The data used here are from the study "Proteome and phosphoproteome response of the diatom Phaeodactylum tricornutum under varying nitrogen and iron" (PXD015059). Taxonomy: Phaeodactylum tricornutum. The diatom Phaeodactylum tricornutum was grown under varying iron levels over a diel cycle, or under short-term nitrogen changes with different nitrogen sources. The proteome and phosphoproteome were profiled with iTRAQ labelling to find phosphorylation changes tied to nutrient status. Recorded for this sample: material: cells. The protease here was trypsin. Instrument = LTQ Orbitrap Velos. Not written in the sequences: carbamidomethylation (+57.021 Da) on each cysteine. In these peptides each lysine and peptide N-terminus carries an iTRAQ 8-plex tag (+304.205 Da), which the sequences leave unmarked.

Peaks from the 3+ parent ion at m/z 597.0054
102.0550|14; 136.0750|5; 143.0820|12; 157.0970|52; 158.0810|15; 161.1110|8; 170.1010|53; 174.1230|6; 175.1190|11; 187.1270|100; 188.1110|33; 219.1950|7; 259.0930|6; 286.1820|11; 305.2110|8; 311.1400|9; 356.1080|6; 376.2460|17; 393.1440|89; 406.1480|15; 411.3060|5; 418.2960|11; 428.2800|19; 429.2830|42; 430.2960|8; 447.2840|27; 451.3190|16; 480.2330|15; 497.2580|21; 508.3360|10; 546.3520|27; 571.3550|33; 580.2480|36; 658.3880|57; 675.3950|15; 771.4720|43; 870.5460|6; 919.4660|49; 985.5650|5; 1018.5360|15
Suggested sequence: AAVEEDVISPVTVR
Confidence in the match: 99%
Next best: n/a
Modifications: only the fixed ones
Chemical formula: C71[13C]7H133N20[15N]O26
Precursor error: +0.4 ppm
Share of listed intensity explained: 36%
Bonds covered: 10 of 13
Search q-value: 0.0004
Neutral mass: 1787.994 Da
Stretches of unproven order: P10-V13
Annotated peaks:
102.0550|14 imm E; 136.0750|5 ?; 143.0820|12 ?; 157.0970|52 ?; 158.0810|15 ?; 161.1110|8 ?; 170.1010|53 ?; 174.1230|6 ?; 175.1190|11 y1; 187.1270|100 ?; 188.1110|33 ?; 219.1950|7 ?; 259.0930|6 ?; 286.1820|11 y5²⁺; 305.2110|8 tag ion; 311.1400|9 ?; 356.1080|6 ?; 376.2460|17 b1; 393.1440|89 ?; 406.1480|15 ?; 411.3060|5 ?; 418.2960|11 ?; 428.2800|19 ?; 429.2830|42 ?; 430.2960|8 ?; 447.2840|27 b2; 451.3190|16 ?; 480.2330|15 ?; 497.2580|21 ?; 508.3360|10 ?; 546.3520|27 b3; 571.3550|33 y5; 580.2480|36 ?; 658.3880|57 y6; 675.3950|15 b4; 771.4720|43 y7; 870.5460|6 y8; 919.4660|49 b6; 985.5650|5 y9; 1018.5360|15 b7